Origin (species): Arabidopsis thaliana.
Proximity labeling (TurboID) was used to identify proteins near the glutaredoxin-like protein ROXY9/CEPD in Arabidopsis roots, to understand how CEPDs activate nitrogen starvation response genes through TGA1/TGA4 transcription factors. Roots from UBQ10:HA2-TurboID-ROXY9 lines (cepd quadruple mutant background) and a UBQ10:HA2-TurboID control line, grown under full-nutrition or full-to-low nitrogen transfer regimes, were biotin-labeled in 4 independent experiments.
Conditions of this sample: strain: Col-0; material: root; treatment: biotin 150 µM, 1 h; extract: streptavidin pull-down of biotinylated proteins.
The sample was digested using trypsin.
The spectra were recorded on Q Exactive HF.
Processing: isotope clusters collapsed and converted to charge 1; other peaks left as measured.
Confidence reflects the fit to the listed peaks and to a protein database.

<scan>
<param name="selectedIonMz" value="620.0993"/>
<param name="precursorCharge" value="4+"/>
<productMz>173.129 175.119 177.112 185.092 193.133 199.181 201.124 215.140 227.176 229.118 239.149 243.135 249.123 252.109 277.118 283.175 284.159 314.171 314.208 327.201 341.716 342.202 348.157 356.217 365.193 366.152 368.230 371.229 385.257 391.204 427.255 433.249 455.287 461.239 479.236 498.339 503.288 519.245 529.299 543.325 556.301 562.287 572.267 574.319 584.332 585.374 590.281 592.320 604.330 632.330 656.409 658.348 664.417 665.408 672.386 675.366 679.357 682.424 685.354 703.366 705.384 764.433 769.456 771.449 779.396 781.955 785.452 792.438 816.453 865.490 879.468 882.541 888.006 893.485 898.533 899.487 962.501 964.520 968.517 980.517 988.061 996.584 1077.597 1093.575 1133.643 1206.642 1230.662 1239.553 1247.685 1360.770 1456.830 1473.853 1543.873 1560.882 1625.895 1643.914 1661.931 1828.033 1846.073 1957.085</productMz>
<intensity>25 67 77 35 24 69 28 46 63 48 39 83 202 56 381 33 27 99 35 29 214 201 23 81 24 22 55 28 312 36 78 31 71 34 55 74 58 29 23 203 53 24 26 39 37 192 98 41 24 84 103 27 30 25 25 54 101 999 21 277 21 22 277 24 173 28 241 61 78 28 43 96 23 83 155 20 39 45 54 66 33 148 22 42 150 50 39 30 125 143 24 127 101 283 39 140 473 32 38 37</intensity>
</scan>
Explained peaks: 175.119 = y(1) +R; 385.257 = y(3) +PL; 193.133 = y(3)(2+); 498.339 = y(4) +L; 585.374 = y(5) +S; 682.424 = y(6) +P; 341.716 = y(6)(2+); 769.456 = y(7) +S; 882.541 = y(8) +I; 996.584 = y(9) +N; 1133.643 = y(10) +H; 1247.685 = y(11) +N; 1360.770 = y(12) +L; 1473.853 = y(13) +L; 1560.882 = y(14) +S; 1661.931 = y(15) +T; 888.006 = y(16)(2+) +I; 988.061 = y(18)(2+) +EA; 277.118 = b(2) +FE; 503.288 = b(4) +IL; 632.330 = b(5) +E; 703.366 = b(6) +A; 816.453 = b(7) +I; 368.230 = y(3)-NH3; 664.417 = y(6)-H2O; 1230.662 = y(11)-NH3; 1456.830 = y(13)-NH3; 1543.873 = y(14)-NH3; 1643.914 = y(15)-H2O; 1828.033 = y(17)-H2O; 1957.085 = y(18)-H2O; 685.354 = b(6)-H2O; 899.487 = b(8)-H2O; 249.123 = a(2); 604.330 = a(5); 173.129 = internal SL-CO; 185.092 = internal SP; 199.181 = internal IL-CO; 201.124 = internal SL; 215.140 = internal IT; 227.176 = internal IL; 243.135 = internal EI; 252.109 = internal NH; 314.171 = internal LEA; 314.208 = internal SLL; 356.217 = internal EIL; 365.193 = internal LNH; 366.152 = internal NHN; 427.255 = internal ILEA; 479.236 = internal LNHN
Top hit: FEILEAITSLLNHNISPSLPLR (99%)
PTMs: none
Molecular formula: C113H185N29O33
Calculated mass: 2476.3690 Da
Error: -0.3 ppm
Explained intensity: 68%
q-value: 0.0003
Observed mass: 2476.368 Da